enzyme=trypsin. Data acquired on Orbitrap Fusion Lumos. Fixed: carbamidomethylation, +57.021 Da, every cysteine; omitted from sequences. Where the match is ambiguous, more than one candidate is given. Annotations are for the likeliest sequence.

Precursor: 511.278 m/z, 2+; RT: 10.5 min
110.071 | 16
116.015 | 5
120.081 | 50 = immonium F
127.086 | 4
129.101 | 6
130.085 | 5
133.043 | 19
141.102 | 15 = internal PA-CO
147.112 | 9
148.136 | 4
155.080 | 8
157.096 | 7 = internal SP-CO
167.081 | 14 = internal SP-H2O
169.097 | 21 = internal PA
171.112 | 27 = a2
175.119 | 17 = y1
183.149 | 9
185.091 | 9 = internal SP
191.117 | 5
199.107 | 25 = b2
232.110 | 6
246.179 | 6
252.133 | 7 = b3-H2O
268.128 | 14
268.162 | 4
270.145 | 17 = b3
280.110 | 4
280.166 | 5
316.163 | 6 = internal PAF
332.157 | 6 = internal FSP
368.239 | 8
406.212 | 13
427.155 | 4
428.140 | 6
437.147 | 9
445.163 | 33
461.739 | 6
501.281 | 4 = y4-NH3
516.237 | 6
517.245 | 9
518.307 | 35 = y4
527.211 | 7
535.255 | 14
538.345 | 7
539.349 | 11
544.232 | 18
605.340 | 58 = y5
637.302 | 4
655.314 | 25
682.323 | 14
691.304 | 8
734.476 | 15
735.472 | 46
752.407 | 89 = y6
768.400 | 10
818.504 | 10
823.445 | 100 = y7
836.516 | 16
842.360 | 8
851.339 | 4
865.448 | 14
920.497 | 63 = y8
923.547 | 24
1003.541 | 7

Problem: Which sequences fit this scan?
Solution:
1) TPAFSPFVR (confident, 99%)
Apparently also in the isolation window: CFHVFCFECVK, 3+, precursor 511.55. Ions: 147.11 (y1), 246.18 (y2), 406.21 (y3), 445.16 (b3), 535.26 (y4), 544.23 (b4), 682.32 (y5), 691.30 (b5)